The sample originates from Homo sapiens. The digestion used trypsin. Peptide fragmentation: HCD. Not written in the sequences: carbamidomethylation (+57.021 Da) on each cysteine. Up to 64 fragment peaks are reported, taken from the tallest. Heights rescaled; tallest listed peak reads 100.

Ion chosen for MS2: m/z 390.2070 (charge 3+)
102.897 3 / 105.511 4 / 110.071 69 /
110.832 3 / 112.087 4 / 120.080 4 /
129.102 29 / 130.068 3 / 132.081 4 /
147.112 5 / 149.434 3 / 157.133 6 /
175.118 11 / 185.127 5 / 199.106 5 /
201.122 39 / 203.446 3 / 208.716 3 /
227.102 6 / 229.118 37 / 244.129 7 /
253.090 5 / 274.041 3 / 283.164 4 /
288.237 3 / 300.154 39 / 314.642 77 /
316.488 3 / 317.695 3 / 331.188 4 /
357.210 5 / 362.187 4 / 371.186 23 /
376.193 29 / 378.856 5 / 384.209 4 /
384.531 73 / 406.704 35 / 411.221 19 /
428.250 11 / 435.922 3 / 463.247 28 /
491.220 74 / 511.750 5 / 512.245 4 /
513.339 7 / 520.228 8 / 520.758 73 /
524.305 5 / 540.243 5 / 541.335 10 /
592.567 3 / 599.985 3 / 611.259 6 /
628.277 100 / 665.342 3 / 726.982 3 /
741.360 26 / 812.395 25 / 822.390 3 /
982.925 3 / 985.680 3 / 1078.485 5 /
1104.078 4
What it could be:
1) KDLAIHDNSR	secure, 99%
Mods: none; Chemical formula: C48H81N17O17; Mass error: -0.4 ppm; Protein match: Protein unc-45 homolog B (UNC45B, Q8IWX7); Position in protein: 310-319; Species: Homo sapiens; Neutral mass: 1167.599 Da; Order not shown by the fragments: N8-S9
Fragment matches: imm(H) at 110.071, imm(R-NH3) at 112.087, int LA-CO at 157.133, y1 at 175.118, int LA at 185.127, int DL-CO at 201.122, b2-NH3 at 227.102, int DL at 229.118, b2 at 244.129, int DLA at 300.154, y5++ at 314.642, b6-NH3++ at 331.188, b3 at 357.210, y6++ at 371.186, y3 at 376.193, p-NH3+++ at 384.531, y7++ at 406.704, b4-NH3 at 411.221, b4 at 428.250, y8++ at 463.247, y4 at 491.220, y9-H2O++ at 511.750, y9-NH3++ at 512.245, a5 at 513.339, y9++ at 520.758, b5-NH3 at 524.305, b5 at 541.335, y5-NH3 at 611.259, y5 at 628.277, y6 at 741.360, y7 at 812.395